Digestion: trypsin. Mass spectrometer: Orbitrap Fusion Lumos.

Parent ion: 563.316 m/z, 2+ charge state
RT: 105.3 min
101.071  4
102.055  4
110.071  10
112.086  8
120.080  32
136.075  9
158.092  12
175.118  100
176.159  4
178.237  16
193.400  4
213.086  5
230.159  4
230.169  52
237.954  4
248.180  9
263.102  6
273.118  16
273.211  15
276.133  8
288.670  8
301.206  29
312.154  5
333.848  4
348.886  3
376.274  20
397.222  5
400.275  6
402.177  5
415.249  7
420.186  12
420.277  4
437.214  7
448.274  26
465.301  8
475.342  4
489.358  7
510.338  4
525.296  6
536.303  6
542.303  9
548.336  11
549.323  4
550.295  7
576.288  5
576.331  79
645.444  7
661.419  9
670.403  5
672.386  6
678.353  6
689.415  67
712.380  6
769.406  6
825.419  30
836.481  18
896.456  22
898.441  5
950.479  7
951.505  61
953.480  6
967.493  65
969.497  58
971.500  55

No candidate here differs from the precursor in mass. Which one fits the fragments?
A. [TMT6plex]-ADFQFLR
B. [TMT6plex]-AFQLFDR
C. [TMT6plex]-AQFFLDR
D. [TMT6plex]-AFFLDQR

The answer is [TMT6plex]-AFQLFDR, option B. Matched b and y ions by option: 4 for A, 11 for B, 7 for C and 6 for D.

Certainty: 0.99
Fragment assignments: Imm-Q at 101.071, Imm-R-NH3 at 112.086, Imm-F at 120.080, y1-NH3 at 158.092, y1 at 175.118, intact tag at 230.169, internal FD at 263.102, y2-NH3 at 273.118, a1 at 273.211, internal FQ at 276.133, b1 at 301.206, y3-NH3 at 420.186, a2 at 420.277, y3 at 437.214, b2 at 448.274, a3 at 548.336, y4 at 550.295, b3 at 576.331, a4 at 661.419, b4-NH3 at 672.386, y5 at 678.353, b4 at 689.415, y6 at 825.419, b5 at 836.481, b6 at 951.505